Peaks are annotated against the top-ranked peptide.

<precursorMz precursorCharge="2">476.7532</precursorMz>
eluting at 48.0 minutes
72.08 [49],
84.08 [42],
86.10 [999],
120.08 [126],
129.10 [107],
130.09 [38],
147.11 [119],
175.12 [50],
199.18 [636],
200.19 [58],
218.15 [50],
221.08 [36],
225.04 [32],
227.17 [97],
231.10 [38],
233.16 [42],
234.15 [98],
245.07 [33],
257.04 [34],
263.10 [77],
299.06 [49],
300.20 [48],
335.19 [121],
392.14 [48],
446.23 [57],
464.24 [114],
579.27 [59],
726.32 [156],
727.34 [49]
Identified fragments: 147.11 -> y1, 234.15 -> y2, 335.19 -> y3, 464.24 -> y4, 579.27 -> y5, 726.32 -> y6, 227.17 -> b2, 129.10 -> y1-H2O, 130.09 -> y1-NH3, 446.23 -> y4-H2O, 199.18 -> a2, 245.07 -> internal DE, 263.10 -> internal FD, 392.14 -> internal FDE, 84.08 -> immonium K-NH3, 86.10 -> immonium L/I, 120.08 -> immonium F
Sequence: LIFDETSK
Confidence in the match: near certain, 99%
PTMs: none
Formula: C43H69N9O15
Theoretical neutral mass: 951.4913 Da
Share of listed intensity explained: 85%
Backbone bonds with an ion: 6 of 7
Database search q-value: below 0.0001
Protein's organism: Streptococcus pneumoniae
Residues the ladder does not order: none

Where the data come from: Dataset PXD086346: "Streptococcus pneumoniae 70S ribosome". The sample was sourced from Streptococcus pneumoniae TIGR4. The sample: strain: TIGR4; material: purified 70S ribosome; genotype: wild type; extract: in-gel trypsin digest, three gel slices. Digestion protease: trypsin. The peptides were measured on Q Exactive HF.